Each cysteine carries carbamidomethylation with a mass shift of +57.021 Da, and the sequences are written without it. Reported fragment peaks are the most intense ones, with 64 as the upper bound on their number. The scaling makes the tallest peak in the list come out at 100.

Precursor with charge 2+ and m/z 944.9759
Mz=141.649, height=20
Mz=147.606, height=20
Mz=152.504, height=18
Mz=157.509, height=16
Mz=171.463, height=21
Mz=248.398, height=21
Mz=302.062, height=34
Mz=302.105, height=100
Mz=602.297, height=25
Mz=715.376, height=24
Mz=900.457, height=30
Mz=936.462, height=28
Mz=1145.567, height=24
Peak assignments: 602.297 is y5, 715.376 is y6 +I, 900.457 is y8 +GQ, 936.462 is precursor-NH3 2+
Leading candidate: KTSNTETNLGQIGNQQR 60%; else other 40%

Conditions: The sample: organism: Liquorilactobacillus hordei; strain: TMW 1.1822; material: whole culture cells; treatment: none (single culture); time: 10 hour; medium: water kefir medium. The digestion used trypsin. Data were collected with HCD fragmentation on Q Exactive HF.